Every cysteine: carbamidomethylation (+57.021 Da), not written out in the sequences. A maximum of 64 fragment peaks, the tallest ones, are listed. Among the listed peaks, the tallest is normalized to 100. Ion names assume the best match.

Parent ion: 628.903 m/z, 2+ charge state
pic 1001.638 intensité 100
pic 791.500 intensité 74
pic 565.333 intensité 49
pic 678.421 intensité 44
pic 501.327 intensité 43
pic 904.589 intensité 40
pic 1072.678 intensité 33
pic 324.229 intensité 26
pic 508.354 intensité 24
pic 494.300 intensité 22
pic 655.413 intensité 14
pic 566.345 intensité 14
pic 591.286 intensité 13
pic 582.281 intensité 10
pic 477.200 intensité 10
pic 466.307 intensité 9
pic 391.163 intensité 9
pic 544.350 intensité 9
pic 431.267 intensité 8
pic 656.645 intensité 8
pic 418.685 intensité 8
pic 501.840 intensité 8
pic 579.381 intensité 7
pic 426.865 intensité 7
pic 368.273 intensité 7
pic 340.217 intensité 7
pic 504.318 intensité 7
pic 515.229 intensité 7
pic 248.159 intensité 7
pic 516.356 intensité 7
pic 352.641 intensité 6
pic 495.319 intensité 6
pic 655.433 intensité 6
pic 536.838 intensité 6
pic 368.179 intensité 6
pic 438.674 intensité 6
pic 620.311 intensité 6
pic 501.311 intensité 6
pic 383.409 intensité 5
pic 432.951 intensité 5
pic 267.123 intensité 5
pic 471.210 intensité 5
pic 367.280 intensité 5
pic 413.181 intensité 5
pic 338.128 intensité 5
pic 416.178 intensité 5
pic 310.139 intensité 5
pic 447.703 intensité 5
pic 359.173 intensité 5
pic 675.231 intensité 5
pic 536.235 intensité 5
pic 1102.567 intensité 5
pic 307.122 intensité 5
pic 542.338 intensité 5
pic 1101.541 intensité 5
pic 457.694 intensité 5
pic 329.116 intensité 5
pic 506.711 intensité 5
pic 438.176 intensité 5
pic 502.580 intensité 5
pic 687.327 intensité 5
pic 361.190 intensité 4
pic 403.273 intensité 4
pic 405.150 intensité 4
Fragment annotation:
248.159 → y2
494.300 → y4
565.333 → y5
678.421 → y6
791.500 → y7
904.589 → y8
1001.638 → y9
501.327 → y9++
1072.678 → y10
536.838 → y10++
466.307 → b5
579.381 → b6
324.229 → PLL internal
431.267 → LAFV internal
655.413 → PLLLAF internal
Possible sequences:
* ALAPLLLAFVTK, probability 99%
Formula: C62H105N13O14; Theoretical neutral mass: 1255.7904 Da; Bond coverage: 8 of 11; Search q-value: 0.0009; Source protein: Ran GTPase-activating protein 1 (RANGAP1, P46060); Protein positions: 554-565; Order not shown by the fragments: A1-L2, F9-V10, T11-K12

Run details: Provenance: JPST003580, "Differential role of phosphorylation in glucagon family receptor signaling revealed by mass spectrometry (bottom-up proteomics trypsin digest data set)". Organism of origin: Homo sapiens. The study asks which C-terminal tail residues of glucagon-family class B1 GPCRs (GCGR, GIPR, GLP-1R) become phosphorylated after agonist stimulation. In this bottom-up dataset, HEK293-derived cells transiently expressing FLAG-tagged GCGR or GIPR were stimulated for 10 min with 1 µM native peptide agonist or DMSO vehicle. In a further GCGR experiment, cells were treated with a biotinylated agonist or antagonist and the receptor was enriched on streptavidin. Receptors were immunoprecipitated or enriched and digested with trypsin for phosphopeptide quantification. The sample: strain: FreeStyle 293-F; material: cells; treatment: vehicle (DMSO); time: 10 min. Proteins were cut into peptides with trypsin.